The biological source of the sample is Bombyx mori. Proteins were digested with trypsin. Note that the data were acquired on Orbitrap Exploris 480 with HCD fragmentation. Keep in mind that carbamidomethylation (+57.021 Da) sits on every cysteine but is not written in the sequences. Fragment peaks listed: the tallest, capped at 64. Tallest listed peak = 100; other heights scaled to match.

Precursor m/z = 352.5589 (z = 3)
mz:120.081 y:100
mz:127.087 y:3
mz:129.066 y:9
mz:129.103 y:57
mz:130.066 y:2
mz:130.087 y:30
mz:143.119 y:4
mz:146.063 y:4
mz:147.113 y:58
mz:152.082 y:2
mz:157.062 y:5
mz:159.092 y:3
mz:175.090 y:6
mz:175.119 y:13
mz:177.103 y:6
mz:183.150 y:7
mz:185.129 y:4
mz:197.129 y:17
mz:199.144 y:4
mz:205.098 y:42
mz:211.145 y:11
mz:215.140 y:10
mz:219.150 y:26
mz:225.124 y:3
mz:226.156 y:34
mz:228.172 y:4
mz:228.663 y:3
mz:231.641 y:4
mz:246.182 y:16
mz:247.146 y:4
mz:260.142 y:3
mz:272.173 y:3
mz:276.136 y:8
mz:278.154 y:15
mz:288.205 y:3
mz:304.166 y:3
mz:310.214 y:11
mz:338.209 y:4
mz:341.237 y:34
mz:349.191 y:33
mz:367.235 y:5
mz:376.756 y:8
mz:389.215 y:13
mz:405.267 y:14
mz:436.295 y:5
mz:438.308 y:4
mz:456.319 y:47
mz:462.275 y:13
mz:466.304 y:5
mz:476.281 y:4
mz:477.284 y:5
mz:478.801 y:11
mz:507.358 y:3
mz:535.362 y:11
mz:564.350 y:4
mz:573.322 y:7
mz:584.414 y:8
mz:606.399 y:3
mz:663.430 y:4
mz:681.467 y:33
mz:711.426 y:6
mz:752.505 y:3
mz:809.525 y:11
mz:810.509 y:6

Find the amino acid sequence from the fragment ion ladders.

At charge 3+, a precursor m/z of 352.5589 gives a neutral mass of 1054.655 Da.

The y ladder begins at 19.018 (water plus a proton) and is read from the C-terminus:
y1 147.113: +128.095 = K
y2 246.182: +99.069 = V
y4 456.319: +210.137 = tentatively L/I + P, order unknown
y5 584.414: +128.095 = K
y6 681.467: +97.053 = P
y7 752.505: +71.038 = A
y8 809.525: +57.020 = G
From the end of the y ladder to the whole peptide (MH+): 246.14 = tentatively F + V, order unknown

b series (read from the N-terminus; start 1.007, a proton):
b2 247.146: +246.139 = tentatively F + V, order unknown
b3 304.166: +57.020 = G

What the steps support is [gap 246.139]GAPK[gap 210.137]VK; they leave the rest open.

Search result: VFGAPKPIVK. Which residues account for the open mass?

VF weighs 246.137, for the gap of 246.139.
PI weighs 210.137, for the gap of 210.137.
Total: 1054.654 Da calculated, 1054.655 Da from the precursor.

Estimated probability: 99%
Fragment matches:
imm. F	120.081
y1	147.113
y1-H2O	129.103
y4	456.319
int FG	205.098
y6++	341.237
int PK	226.156
y6	681.467
y1-NH3	130.087
a2	219.150
y2	246.182
y8++	405.267
int PI	211.145
y8	809.525
int PIV	310.214
int PKPIV	535.362
y9++	478.801
int GA	129.066
y5	584.414
int FGA	276.136
y7++	376.756
int PI-CO	183.150
int FG-CO	177.103
int PKPI	436.295
b2	247.146
y4-H2O	438.308
y2-H2O	228.172
y4++	228.663
b3	304.166
y7	752.505